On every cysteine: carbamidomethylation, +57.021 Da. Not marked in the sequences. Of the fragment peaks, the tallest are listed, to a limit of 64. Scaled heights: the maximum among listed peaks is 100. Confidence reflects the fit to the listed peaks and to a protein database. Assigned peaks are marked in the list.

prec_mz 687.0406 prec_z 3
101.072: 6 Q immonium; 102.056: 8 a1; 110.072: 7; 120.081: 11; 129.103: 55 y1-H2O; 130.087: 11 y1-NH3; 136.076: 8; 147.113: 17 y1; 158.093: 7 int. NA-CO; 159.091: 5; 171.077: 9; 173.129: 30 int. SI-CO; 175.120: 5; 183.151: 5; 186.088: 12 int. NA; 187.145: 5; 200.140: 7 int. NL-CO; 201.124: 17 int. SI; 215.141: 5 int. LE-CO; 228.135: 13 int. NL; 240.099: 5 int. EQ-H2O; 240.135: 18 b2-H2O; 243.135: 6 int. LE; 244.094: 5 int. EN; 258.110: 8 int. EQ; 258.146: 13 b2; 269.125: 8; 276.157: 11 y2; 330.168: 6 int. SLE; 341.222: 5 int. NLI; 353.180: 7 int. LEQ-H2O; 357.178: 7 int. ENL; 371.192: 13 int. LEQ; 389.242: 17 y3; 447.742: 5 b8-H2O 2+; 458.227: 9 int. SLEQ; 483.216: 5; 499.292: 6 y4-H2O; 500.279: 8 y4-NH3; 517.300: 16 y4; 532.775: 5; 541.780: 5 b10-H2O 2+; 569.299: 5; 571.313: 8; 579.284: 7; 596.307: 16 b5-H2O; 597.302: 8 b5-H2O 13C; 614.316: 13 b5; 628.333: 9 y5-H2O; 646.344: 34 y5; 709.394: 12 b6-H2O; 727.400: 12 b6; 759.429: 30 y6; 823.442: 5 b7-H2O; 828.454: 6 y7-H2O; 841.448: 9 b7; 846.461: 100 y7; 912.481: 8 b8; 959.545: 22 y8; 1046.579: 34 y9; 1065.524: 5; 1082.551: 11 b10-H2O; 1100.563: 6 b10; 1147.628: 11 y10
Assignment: EKENLINATSISLEQLEK
Assignment confidence: 99%
Modified residues: none
Calculated mass: 2058.0845 Da
Error: +7.5 ppm
Explained intensity: 88%
Cleavages seen: 14 of 17
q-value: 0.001
Observed mass: 2058.100 Da
Stretches of unproven order: E1-K2, E3-L5

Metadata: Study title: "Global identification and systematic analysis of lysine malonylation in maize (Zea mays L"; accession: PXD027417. Biological source: Zea mays. Urea extraction of leaf protein, TCA precipitation, trypsin digestion, high-pH reversed-phase fractionation, anti-malonyllysine antibody enrichment; EASY-nLC 1000 nanoLC with Q Exactive Plus, data-dependent MS/MS. Experimental condition: strain: Qingnong-11; material: young leaves; time: four-leaf stage; setting: greenhouse, 25 °C; extract: anti-malonyllysine antibody enrichment of tryptic peptides. The protein sample was treated with trypsin for digestion. Instrument: Q Exactive Plus, HCD.